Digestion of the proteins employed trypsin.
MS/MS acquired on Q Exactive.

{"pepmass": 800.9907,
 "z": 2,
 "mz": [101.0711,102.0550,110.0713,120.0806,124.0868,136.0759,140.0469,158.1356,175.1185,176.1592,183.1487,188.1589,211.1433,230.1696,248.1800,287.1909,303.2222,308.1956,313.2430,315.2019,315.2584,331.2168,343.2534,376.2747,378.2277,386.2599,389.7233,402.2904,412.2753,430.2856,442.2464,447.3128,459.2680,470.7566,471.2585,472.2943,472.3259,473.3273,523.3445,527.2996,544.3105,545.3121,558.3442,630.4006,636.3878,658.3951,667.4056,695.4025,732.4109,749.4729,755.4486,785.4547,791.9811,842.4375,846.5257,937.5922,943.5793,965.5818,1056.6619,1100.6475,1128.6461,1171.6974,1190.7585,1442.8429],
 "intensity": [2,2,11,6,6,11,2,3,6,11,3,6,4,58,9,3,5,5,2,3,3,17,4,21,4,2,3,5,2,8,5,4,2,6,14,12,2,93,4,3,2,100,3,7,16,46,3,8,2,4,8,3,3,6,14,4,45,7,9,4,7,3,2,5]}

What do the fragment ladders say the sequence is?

Precursor neutral mass is 1599.967 Da (m/z 800.9907, charge state 2+).

Reading from the C-terminal end, the y series starts at water plus a proton (19.018):
y1 376.2747: +357.2569 = K(+229.16)
y2 473.3273: +97.0526 = P
y3 636.3878: +163.0605 = Y
y4 749.4729: +113.0851 = L/I
y5 846.5257: +97.0528 = P
y6 943.5793: +97.0536 = P
y7 1056.6619: +113.0826 = L/I
y8 1171.6974: +115.0355 = D
Gap between the last y ion and the whole peptide (MH+): 429.28 = perhaps L/I + S, or T + V, after taking off the terminal +229.16 (order unknown)

b ladder, read from the N-terminal end, beginning with a proton (1.007):
b1 331.2168: +330.2095 = T with the terminal +229.16
b2 430.2856: +99.0688 = V
b3 545.3121: +115.0265 = D
b4 658.3951: +113.0830 = L/I
b5 755.4486: +97.0535 = P
b7 965.5818: +210.1332 = perhaps L/I + P (order unknown)
b8 1128.6461: +163.0643 = Y
From the final b ion to the whole peptide (MH+ minus water): 454.32 = perhaps K(+229.16) + P (order unknown)

Match = [TMT6plex]-TVDLPPLYPK[TMT6plex], mass (calc.) = 1599.964 Da. Telling L from I takes more than these masses.

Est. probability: 0.99
Assignments:
| m/z | ion |
|---|---|
| 136.08 | immonium Y |
| 183.15 | int LP-CO |
| 211.14 | int LP |
| 230.17 | cleaved tag |
| 303.22 | a1 |
| 308.20 | int LPP |
| 331.22 | b1 |
| 376.27 | y1 |
| 402.29 | a2 |
| 412.28 | b2-H2O |
| 430.29 | b2 |
| 471.26 | int PPLY |
| 472.29 | y6++ |
| 473.33 | y2 |
| 527.30 | b3-H2O |
| 545.31 | b3 |
| 630.40 | a4 |
| 636.39 | y3 |
| 658.40 | b4 |
| 749.47 | y4 |
| 755.45 | b5 |
| 791.98 | precursor-H2O++ |
| 846.53 | y5 |
| 937.59 | a7 |
| 943.58 | y6 |
| 965.58 | b7 |
| 1056.66 | y7 |
| 1100.65 | a8 |
| 1128.65 | b8 |
| 1171.70 | y8 |